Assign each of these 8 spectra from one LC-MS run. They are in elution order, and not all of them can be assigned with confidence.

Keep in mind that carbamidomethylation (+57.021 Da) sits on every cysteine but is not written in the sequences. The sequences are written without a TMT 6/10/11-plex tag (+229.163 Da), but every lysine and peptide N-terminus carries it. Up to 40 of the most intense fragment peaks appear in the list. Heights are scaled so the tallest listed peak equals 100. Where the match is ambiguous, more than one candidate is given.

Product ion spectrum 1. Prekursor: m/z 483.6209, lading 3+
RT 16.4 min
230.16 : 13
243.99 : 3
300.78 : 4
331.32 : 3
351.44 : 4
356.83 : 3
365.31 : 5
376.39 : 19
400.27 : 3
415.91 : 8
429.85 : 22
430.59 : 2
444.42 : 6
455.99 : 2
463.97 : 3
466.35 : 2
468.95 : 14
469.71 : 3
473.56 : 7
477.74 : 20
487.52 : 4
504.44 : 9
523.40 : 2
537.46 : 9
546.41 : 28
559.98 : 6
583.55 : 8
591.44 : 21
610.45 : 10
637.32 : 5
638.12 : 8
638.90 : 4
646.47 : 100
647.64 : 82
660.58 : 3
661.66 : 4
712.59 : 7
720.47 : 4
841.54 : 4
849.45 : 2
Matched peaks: 300.78 b3++, 331.32 b1+, 365.31 b4++, 376.39 y1+, 429.85 b5++, 444.42 b2+, 473.56 b6++, 477.74 parent-H2O+++, 504.44 y2+, 537.46 b7++, 559.98 y7++, 583.55 b3-NH3+, 591.44 y3+, 720.47 y4+, 841.54 b5-NH3+, 849.45 y5+
Best hit: TLREESQK
Reliability: 99%
Alternatives: nothing close

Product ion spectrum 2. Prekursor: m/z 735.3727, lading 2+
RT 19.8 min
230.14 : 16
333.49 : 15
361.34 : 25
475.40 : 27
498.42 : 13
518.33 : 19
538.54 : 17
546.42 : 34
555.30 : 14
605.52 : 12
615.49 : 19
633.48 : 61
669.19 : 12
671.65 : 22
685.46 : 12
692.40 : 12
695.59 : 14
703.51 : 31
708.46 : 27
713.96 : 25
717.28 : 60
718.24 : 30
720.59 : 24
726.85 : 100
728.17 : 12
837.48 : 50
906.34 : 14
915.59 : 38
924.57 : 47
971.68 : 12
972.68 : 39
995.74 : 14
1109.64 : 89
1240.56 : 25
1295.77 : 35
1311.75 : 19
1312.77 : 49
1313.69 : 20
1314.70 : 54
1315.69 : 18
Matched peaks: 333.49 a1+ or y6-H2O++, 361.34 b1+, 475.40 b3+, 498.42 y4+, 546.42 b4+, 555.30 y5+ or y12++, 605.52 a5+, 615.49 b5-H2O+, 633.48 b5+, 726.85 parent-H2O++, 837.48 y8+, 915.59 b8+, 924.57 y9+, 972.68 b9+, 995.74 y10+, 1109.64 y12+, 1295.77 b12+
Best hit: MGGASPGQGPPER
Reliability: 99%
Alternatives: nothing close

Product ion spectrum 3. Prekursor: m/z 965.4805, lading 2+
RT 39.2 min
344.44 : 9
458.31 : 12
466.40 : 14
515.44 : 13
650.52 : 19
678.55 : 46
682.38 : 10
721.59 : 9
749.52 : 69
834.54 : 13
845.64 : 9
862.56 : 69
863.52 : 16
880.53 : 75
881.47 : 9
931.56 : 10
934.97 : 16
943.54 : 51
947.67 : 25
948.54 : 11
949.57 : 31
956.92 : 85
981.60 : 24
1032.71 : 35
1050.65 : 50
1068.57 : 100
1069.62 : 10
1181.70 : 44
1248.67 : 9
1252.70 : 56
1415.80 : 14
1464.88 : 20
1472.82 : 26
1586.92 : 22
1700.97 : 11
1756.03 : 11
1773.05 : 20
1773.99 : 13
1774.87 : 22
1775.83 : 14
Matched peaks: 344.44 b1+, 458.31 b2+, 466.40 y3+, 515.44 b3+, 650.52 a4+, 678.55 b4+, 682.38 y5+, 721.59 a5+, 749.52 b5+, 834.54 a6+, 845.64 b6-NH3+, 862.56 b6+, 880.53 y7+, 881.47 y7+ isotope, 931.56 b7-H2O+, 949.57 b7+, 956.92 parent-H2O++, 981.60 y8+, 1032.71 b8-H2O+, 1050.65 b8+, 1068.57 y9+, 1069.62 y9+ isotope, 1181.70 y10+, 1248.67 b10+, 1252.70 y11+, 1415.80 y12+, 1464.88 b12+, 1472.82 y13+, 1586.92 y14+, 1756.03 b14+
Best hit: NNGYAISTPTSEQYR
Reliability: 99%
Alternatives: nothing close

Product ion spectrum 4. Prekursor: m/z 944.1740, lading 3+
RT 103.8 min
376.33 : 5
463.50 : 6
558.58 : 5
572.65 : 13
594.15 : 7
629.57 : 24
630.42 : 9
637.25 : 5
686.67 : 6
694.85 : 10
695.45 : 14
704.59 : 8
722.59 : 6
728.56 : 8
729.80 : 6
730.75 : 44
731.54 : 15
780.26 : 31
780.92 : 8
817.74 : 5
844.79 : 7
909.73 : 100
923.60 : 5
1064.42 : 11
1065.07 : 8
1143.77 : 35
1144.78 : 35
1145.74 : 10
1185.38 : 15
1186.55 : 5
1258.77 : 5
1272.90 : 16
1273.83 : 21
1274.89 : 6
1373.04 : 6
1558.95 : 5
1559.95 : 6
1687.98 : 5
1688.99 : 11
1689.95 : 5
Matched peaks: 376.33 y1+, 463.50 y2+, 572.65 y8++, 594.15 b10++, 629.57 b11++, 637.25 y9++, 694.85 b12++, 704.59 y4+, 728.56 b5+, 730.75 b13++, 780.26 b14++, 817.74 y5+, 844.79 b15++, 1064.42 b19++, 1143.77 y8+, 1272.90 y9+, 1558.95 b14+, 1559.95 b14+ isotope, 1687.98 b15+
Best hit: QAEGLSENGAAMAVEPTQIQLSK
Reliability: 90%
Alternatives: nothing close

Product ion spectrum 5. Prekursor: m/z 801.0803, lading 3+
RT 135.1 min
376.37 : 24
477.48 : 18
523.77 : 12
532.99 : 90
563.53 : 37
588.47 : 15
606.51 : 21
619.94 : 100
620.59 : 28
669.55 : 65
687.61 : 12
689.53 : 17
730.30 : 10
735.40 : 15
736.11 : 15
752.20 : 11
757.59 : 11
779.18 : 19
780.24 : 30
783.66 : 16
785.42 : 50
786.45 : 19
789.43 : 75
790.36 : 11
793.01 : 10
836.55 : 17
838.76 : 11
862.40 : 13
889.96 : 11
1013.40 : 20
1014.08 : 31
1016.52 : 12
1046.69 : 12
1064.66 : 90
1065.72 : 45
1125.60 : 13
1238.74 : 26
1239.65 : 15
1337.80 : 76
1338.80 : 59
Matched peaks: 376.37 y1+, 477.48 y2+, 532.99 y7++, 563.53 b7++, 588.47 y3-H2O+, 606.51 y3+, 619.94 b8++, 669.55 b9++, 735.40 b4+ or y4+, 783.66 b11++, 836.55 y5+, 1013.40 b15++, 1046.69 y7-H2O+, 1064.66 y7+, 1065.72 y7+ isotope, 1125.60 b7+, 1238.74 b8+, 1239.65 b8+ isotope, 1337.80 b9+, 1338.80 b9+ isotope
Best hit: LMM(ox)NNEFIVPMTEETK
Reliability: 55%
Alternatives: LM(ox)MNNEFIVPMTEETK, probability 45%
The doubt is over which residue is modified.

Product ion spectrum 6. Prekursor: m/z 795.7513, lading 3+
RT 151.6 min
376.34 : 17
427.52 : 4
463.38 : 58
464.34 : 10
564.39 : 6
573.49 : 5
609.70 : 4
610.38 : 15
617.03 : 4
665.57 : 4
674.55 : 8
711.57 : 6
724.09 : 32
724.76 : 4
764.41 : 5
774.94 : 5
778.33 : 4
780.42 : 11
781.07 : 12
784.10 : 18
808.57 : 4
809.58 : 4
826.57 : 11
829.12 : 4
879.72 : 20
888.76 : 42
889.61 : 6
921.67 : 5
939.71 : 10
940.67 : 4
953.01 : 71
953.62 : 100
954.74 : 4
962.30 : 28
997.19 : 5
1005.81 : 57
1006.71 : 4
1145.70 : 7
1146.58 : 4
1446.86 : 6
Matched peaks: 376.34 y1+, 463.38 y2+, 464.34 y2+ isotope, 564.39 b8-H2O++, 573.49 b8++, 610.38 y3+, 617.03 b9++, 665.57 b10-H2O++, 674.55 b10++, 711.57 y4+, 724.09 b11++, 780.42 b12++, 808.57 y5-H2O+, 826.57 y5+, 829.12 b13-H2O++, 879.72 b14-H2O++, 888.76 b14++, 921.67 y6-H2O+, 939.71 y6+, 940.67 y6+ isotope, 953.01 b15-H2O++, 962.30 b15++, 1005.81 b16++, 1145.70 b8+, 1146.58 b8+ isotope, 1446.86 b11+
Best hit: LAQECNSLSDVLDTFSK
Reliability: 99%
Alternatives: nothing close

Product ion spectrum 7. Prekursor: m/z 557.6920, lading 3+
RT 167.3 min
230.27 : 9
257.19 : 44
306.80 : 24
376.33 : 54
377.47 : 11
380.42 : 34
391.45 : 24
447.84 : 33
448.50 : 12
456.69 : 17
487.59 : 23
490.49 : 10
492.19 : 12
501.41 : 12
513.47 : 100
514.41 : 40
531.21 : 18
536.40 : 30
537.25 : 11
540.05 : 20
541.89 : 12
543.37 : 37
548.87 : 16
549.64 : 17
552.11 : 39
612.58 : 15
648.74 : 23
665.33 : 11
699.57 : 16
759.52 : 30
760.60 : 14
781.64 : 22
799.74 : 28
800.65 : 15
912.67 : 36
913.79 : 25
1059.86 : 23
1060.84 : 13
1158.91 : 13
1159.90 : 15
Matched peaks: 257.19 y2++, 306.80 y3++, 376.33 y1+, 377.47 y1+ isotope, 380.42 y4++, 391.45 b5-H2O++, 447.84 b6-H2O++, 456.69 b2+ or b6++, 487.59 y6++, 513.47 y2+, 514.41 y2+ isotope, 612.58 y3+, 648.74 b9++, 665.33 y9++, 759.52 y4+, 760.60 y4+ isotope, 781.64 b5-H2O+, 799.74 b5+, 800.65 b5+ isotope, 912.67 b6+, 913.79 b6+ isotope, 1059.86 b7+, 1060.84 b7+ isotope, 1158.91 b8+
Best hit: LLLETLFVHK
Reliability: 99%
Alternatives: nothing close

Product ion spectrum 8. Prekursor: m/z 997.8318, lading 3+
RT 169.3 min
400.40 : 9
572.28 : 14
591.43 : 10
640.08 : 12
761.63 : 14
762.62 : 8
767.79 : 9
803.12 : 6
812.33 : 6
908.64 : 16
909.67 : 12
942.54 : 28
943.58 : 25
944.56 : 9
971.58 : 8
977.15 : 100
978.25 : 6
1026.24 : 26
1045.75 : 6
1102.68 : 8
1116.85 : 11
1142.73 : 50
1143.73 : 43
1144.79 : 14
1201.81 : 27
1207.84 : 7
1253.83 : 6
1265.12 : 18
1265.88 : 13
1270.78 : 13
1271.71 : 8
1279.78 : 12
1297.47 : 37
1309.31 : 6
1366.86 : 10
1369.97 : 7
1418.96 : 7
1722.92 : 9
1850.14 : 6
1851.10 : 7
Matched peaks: 572.28 y15+++ or y10++, 591.43 y5+, 640.08 b9++, 761.63 y7+, 762.62 y7+ isotope, 803.12 b12-H2O++, 812.33 b12++, 908.64 y8+, 942.54 b5+, 977.15 y18++, 1045.75 y9+, 1142.73 y10+, 1143.73 y10+ isotope, 1207.84 b8+, 1253.83 y11-NH3+, 1270.78 y11+, 1271.71 y11+ isotope, 1369.97 y12+, 1850.14 b14+, 1851.10 b14+ isotope
Best hit: FFECEPPAASWAVQPHFGLPTAFR
Reliability: 90%
Alternatives: nothing close

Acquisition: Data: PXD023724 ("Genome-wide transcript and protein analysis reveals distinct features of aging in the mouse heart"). The material is from Mus musculus. Recorded for this sample: strain: Diversity Outbred; material: heart; mixed in run: 10 mice of ages 6, 12 and 18 months, both sexes. The digest was prepared with trypsin. The mass spectrometer used was Orbitrap Fusion, with CID as the fragmentation method. The fragment scans are low resolution (about ±0.5 m/z).